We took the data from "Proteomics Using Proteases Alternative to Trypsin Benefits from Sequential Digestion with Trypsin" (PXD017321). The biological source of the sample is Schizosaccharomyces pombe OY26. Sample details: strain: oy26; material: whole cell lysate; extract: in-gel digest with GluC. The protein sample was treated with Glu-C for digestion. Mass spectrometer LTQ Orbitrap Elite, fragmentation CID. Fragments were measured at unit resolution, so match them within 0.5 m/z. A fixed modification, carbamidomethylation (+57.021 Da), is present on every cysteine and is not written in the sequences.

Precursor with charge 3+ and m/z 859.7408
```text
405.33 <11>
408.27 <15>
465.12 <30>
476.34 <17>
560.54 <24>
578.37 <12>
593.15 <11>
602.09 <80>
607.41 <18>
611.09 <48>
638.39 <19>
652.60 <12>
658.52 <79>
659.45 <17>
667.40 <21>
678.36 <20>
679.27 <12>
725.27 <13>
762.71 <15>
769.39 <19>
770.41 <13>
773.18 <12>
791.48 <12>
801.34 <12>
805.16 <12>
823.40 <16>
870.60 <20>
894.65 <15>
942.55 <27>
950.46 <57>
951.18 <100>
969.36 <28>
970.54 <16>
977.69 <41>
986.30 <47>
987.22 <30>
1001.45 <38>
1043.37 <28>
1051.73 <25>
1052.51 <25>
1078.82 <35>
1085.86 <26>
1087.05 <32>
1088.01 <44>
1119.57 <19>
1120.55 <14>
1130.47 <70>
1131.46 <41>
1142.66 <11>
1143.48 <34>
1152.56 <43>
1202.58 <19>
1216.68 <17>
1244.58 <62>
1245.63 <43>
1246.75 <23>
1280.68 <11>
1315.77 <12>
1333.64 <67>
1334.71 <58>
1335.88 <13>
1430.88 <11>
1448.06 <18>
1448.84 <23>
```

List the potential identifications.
{"(ac)-SMFGIGKNNQTINPQNIAMAEQE": 0.99}

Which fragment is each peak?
{"405.33": "y3+", "408.27": "b3+", "465.12": "b4+", "476.34": "y4+", "560.54": "b10++", "578.37": "b5+", "611.09": "b11++", "658.52": "b12-H2O++", "667.40": "b12++", "678.36": "y6+", "773.18": "b14++ or y7-H2O+", "791.48": "y7+", "950.46": "b17++", "986.30": "b18++", "1051.73": "b19++", "1085.86": "y20++", "1087.05": "b20++", "1119.57": "b10+", "1120.55": "b10+ M+1", "1130.47": "y10+", "1131.46": "y10+ M+1", "1142.66": "b21-H2O++", "1202.58": "b11-H2O+", "1244.58": "y11+", "1245.63": "y11+ M+1", "1333.64": "b12+", "1334.71": "b12+ M+1"}

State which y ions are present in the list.
y3, y4, y6, y7, y10, y11 and y20.

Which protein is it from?
Mitochondrial import inner membrane translocase subunit tim10 (tim10, Q9UTE9), residues 2 to 24.

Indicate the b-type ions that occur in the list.
b3, b4, b5, b10, b11, b12, b17, b18, b19 and b20.

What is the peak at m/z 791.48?
The signal at m/z 791.48 is annotated y7+: the last 7 residues (IAMAEQE), charge 1+.